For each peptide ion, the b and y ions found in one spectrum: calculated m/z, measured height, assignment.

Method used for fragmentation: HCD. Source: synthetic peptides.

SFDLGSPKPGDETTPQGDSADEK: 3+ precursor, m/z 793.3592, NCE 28
> [147.113, 100] y1
> [235.108, 161] b2
> [276.155, 200] y2
> [350.135, 759] b3
> [391.182, 44] y3
> [463.219, 43] b4
> [473.709, 764] y9++
> [520.240, 41] b5
> [524.233, 37] y10++
> [549.251, 207] y5
> [664.278, 37] y6
> [666.309, 28] b13++
> [704.325, 27] b7
> [721.300, 347] y7
> [773.829, 101] y15++
> [849.358, 128] y8
> [886.403, 221] y17++
> [929.919, 79] y18++
> [946.411, 999] y9
> [958.429, 236] y19++
> [958.929, 166] b19++
> [1014.971, 87] y20++
> [1047.459, 110] y10
> [1072.485, 163] y21++
> [1101.521, 116] b11
> [1230.564, 95] b12
> [1277.549, 28] y12
> [1331.611, 77] b13
> [1432.659, 130] b14
> [1546.650, 165] y15

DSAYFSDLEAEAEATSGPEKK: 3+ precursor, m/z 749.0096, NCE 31
> [147.113, 410] y1
> [203.066, 395] b2
> [274.103, 523] b3
> [275.208, 107] y2
> [437.167, 176] b4
> [501.303, 126] y4
> [509.264, 47] y10++
> [558.325, 137] y5
> [584.235, 68] b5
> [609.304, 121] y12++
> [645.357, 141] y6
> [673.825, 156] y13++
> [730.367, 280] y14++
> [746.404, 216] y7
> [787.881, 218] y15++
> [817.441, 308] y8
> [831.397, 876] y16++
> [904.931, 999] y17++
> [946.484, 368] y9
> [986.463, 480] y18++
> [1017.521, 424] y10
> [1021.981, 119] y19++
> [1146.564, 299] y11
> [1217.601, 482] y12
> [1346.643, 244] y13

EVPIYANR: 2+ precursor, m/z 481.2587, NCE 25
> [175.119, 5] y1
> [229.118, 49] b2
> [289.162, 9] y2
> [326.171, 3] b3
> [360.199, 51] y3
> [367.203, 999] y6++
> [416.737, 5] y7++
> [523.262, 289] y4
> [636.346, 68] y5
> [733.399, 341] y6

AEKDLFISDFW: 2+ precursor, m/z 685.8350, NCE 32
> [201.087, 84] b2
> [205.097, 999] y1
> [329.182, 45] b3
> [352.166, 713] y2
> [409.226, 29] b7++
> [444.209, 269] b4
> [452.742, 31] b8++
> [467.193, 18] y3
> [510.256, 18] b9++
> [554.225, 54] y4
> [557.293, 308] b5
> [667.309, 29] y5
> [704.361, 590] b6
> [817.445, 343] b7
> [904.477, 65] b8
> [1019.504, 400] b9
> [1166.573, 108] b10
> [1170.583, 35] y9

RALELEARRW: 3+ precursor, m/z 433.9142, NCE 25
> [205.097, 28] y1
> [228.146, 11] b2
> [235.640, 12] b4++
> [292.182, 5] b5++
> [294.672, 999] y4++
> [341.230, 49] b3
> [356.703, 6] b6++
> [361.198, 17] y2
> [415.735, 446] y6++
> [470.272, 394] b4
> [480.257, 10] y7++
> [536.799, 39] y8++
> [548.323, 8] b9++
> [572.317, 121] y9++
> [583.356, 82] b5
> [588.336, 8] y4
> [712.399, 352] b6

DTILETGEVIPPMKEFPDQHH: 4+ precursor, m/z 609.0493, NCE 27
> [156.077, 128] y1
> [217.082, 62] b2
> [293.136, 11] y2
> [317.141, 20] y5++
> [330.166, 46] b3
> [390.675, 5] y6++
> [421.194, 33] y3
> [443.250, 30] b4
> [454.880, 254] y11+++
> [492.575, 19] y12+++
> [519.244, 7] y8++
> [572.293, 31] b5
> [621.302, 15] y16+++
> [633.290, 144] y10++
> [664.316, 18] y17+++
> [681.817, 999] y11++
> [702.010, 17] y18+++
> [730.362, 37] b7
> [738.359, 93] y12++
> [787.893, 36] y13++
> [852.414, 16] y14++
> [859.404, 77] b8
> [880.925, 36] y15++
> [931.449, 62] y16++
> [958.473, 62] b9
> [995.970, 29] y17++
> [1071.557, 9] b10

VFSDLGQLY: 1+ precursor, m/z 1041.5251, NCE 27
> [182.081, 145] y1
> [247.144, 235] b2
> [295.165, 306] y2
> [334.176, 65] b3
> [423.224, 156] y3
> [449.203, 500] b4
> [480.245, 76] y4
> [562.287, 617] b5
> [593.329, 129] y5
> [619.309, 306] b6
> [708.356, 42] y6
> [747.367, 999] b7
> [795.388, 94] y7
> [860.451, 781] b8